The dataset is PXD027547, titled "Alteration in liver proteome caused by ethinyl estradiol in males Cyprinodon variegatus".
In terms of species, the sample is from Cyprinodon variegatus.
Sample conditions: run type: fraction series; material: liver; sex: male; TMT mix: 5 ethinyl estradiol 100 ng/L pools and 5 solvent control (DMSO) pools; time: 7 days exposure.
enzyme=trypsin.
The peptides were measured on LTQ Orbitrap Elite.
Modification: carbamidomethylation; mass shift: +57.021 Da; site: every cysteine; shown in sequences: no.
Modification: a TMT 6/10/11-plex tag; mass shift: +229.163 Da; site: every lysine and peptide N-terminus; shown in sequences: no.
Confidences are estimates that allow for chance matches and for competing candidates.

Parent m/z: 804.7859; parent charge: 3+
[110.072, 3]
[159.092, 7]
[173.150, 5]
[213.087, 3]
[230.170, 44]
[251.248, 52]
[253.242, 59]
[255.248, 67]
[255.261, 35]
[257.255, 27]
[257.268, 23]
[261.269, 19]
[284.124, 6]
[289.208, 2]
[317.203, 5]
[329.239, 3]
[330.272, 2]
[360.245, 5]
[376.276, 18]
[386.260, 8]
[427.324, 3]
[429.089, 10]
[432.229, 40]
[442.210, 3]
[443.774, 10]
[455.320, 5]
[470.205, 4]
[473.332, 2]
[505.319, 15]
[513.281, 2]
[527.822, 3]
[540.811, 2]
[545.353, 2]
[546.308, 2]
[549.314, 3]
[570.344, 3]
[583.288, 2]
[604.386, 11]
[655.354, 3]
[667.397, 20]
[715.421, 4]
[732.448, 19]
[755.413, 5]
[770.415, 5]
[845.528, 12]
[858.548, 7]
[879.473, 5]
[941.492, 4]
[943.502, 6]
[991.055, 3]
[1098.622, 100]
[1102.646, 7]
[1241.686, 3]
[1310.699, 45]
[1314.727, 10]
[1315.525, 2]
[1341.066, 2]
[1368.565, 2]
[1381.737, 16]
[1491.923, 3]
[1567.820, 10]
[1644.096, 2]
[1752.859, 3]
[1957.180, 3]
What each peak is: 376.28 = y1 +K, 505.32 = y2 +E, 604.39 = y3 +V, 732.45 = y4 +Q, 845.53 = y5 +I, 1102.65 = y7 +AW, 1314.73 = y9 +PD, 991.06 = y13++, 317.20 = b1 +S, 432.23 = b2 +D, 443.77 = b4++ +PK, 1098.62 = b6 +PD, 1310.70 = b8 +PD, 1381.74 = b9 +A, 1567.82 = b10 +W, 715.42 = y4-NH3, 540.81 = b6-H2O++, 289.21 = a1, 213.09 = int. DP, 284.12 = int. PDA, 427.32 = int. PK-CO, 455.32 = int. PK, 470.21 = int. PDAW, 570.34 = int. DPK, 583.29 = int. PDAWI, 667.40 = int. DPKP, 879.47 = int. PKPDPD, 159.09 = imm(W), 230.17 = whole tag
Leading candidate: SDPKPDPDAWIQVEK
Estimated confidence: 99%
Mods: only the fixed ones
Elemental formula: C101[13C]12H177N22[15N]3O32
Error: +2.2 ppm
Precursor neutral mass: 2411.336 Da
Residues the ladder does not order: P3-K4, P5-D6, P7-D8